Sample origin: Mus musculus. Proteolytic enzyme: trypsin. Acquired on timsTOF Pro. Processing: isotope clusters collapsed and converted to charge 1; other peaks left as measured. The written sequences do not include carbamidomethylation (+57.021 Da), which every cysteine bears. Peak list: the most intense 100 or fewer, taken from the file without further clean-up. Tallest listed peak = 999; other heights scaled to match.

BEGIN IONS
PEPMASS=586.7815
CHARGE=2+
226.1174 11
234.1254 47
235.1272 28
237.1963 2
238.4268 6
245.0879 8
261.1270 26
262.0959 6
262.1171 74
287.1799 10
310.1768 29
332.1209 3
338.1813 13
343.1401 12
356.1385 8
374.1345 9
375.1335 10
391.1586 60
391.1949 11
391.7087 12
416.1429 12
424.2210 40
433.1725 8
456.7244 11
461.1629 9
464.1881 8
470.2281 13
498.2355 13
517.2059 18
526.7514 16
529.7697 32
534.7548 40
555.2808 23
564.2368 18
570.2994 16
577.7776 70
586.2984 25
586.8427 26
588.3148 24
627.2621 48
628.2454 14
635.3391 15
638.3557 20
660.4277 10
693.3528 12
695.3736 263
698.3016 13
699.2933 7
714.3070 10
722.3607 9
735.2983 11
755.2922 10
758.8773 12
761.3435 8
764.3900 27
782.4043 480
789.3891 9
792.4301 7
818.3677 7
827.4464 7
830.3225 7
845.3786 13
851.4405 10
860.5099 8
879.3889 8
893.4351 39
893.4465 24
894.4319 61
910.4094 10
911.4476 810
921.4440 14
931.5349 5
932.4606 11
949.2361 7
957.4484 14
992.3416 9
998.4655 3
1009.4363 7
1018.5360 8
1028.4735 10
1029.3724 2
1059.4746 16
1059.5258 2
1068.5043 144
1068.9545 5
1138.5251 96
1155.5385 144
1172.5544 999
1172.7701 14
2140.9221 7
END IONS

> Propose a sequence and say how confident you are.
NFESGK(+86.04)NYK
Est. probability: 0.90

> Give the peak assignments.
234.1254: a2+ | 245.0879: b2-NH3+ | 262.1171: b2+ | 310.1768: y2+ | 374.1345: b3-NH3+ | 391.1586: b3+ | 391.7087: y6++ | 424.2210: y3+ | 461.1629: b4-NH3+ | 517.2059: b5-H2O+ | 529.7697: y8++ | 577.7776: p-H2O++ | 638.3557: y4+ | 695.3736: y5+ | 764.3900: y6-H2O+ | 782.4043: y6+ | 845.3786: b7-H2O+ | 893.4351: y7-H2O+ | 894.4319: y7-NH3+ | 911.4476: y7+ | 1009.4363: b8-NH3+ | 1172.5544: p+